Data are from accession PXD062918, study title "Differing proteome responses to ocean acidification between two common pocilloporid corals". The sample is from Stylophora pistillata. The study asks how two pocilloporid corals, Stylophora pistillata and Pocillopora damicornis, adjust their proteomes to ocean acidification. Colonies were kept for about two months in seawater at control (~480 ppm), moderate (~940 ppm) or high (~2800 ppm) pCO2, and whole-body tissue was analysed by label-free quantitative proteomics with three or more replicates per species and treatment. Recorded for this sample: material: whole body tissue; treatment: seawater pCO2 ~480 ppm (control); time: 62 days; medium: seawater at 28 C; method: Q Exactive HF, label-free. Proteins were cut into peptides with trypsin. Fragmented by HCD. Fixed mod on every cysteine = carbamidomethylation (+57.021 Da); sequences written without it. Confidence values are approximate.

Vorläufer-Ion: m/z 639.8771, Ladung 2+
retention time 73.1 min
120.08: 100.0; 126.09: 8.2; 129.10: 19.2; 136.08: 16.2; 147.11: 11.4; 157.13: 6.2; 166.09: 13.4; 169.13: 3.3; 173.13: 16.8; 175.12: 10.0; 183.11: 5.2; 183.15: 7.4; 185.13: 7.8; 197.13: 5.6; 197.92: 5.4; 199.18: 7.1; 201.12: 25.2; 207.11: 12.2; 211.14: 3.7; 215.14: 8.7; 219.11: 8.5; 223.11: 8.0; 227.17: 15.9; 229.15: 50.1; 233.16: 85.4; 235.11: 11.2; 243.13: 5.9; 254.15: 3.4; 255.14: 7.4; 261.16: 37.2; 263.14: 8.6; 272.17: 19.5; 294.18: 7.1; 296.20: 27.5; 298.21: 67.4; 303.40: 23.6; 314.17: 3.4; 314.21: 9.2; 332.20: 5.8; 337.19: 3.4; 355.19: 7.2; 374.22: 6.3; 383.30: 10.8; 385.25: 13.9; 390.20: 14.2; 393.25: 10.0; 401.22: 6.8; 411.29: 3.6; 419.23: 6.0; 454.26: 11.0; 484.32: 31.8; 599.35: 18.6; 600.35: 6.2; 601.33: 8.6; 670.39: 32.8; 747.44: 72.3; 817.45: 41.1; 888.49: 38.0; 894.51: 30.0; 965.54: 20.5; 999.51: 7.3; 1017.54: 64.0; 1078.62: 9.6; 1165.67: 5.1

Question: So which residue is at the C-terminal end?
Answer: Lysine, i.e. K.

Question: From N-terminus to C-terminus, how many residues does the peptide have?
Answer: 12 residues in total.

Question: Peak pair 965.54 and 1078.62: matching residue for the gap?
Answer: Peak-to-peak difference 113.08; matches leucine or isoleucine (L/I), residue mass 113.08.

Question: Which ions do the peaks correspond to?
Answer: {"y1": 147.11, "y2": 294.18, "y3": 393.25, "y7": 747.44, "y7++": 374.22, "y8": 894.51, "y9": 965.54, "y10": 1078.62, "y11": 1165.67, "b2": 201.12, "b3": 314.21, "y1-H2O": 129.10, "b2-H2O": 183.11, "b3-H2O": 296.20, "a2": 173.13, "internal-LAF": 332.20, "internal-PASV": 355.19, "internal-SLAF": 419.23, "internal-PASVV": 454.26, "internal-PASVVF": 601.33, "imm F": 120.08}

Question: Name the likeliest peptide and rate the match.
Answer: LSLAFPASVVFK
P(correct): 0.99

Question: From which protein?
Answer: Nucleoplasmin-like protein ANO39 (AWC38_SpisGene12492, A0A2B4S1P5), residues 87 to 98.

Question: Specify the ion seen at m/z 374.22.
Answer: m/z 374.22 corresponds to y7++, i.e. the last 7 residues (PASVVFK), charge 2+.

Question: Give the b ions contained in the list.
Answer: b2 and b3.